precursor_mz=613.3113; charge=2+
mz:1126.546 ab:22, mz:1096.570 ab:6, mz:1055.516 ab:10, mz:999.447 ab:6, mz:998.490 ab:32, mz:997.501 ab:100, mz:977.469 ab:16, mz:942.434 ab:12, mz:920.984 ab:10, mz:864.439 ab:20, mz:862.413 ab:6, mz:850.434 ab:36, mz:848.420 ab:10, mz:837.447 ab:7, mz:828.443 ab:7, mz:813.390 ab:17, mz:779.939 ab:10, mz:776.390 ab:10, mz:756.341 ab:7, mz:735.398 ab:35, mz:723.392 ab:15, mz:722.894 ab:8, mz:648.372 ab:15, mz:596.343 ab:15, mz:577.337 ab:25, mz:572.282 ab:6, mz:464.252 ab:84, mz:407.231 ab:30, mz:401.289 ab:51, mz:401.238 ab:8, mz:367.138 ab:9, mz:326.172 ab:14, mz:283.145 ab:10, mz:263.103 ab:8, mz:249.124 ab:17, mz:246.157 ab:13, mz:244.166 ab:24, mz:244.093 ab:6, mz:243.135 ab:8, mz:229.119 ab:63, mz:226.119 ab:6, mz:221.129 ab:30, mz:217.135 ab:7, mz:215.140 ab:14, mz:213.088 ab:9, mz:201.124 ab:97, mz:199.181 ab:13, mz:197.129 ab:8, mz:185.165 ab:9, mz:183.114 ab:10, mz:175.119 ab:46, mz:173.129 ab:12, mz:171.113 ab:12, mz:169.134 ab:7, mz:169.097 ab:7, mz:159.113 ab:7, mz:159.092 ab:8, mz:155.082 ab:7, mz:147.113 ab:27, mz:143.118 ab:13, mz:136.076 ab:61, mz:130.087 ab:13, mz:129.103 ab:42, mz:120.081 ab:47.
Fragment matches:
147.113  y1
407.231  y3
464.252  y4
577.337  y5
648.372  y6
850.434  y8
997.501  y9
1126.546  y10
229.119  b2
129.103  y1-H2O
130.087  y1-NH3
201.124  a2
143.118  internal LG-CO
155.082  internal GP
171.113  internal LG
263.103  internal FN[Deamidated]
120.081  imm F
136.076  imm Y
Rank 1: VQ[Deamidated]FN[Deamidated]SALGPYK
Chance of being right: 99%
Modifications: deamidation on Q2 and deamidation on N4 | Chemical formula: C57H84N12O18 | Precursor error: +4.4 ppm | Share of listed intensity explained: 53% | Bonds covered: 8 of 10 | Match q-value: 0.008 | Neutral mass: 1224.608 Da

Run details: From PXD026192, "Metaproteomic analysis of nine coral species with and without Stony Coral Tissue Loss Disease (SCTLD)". Recorded for this sample: organism: Pseudodiploria clivosa; material: coral nubbin (tissue with skeleton). Proteins were digested with trypsin. The mass spectrometer was Orbitrap Fusion Lumos.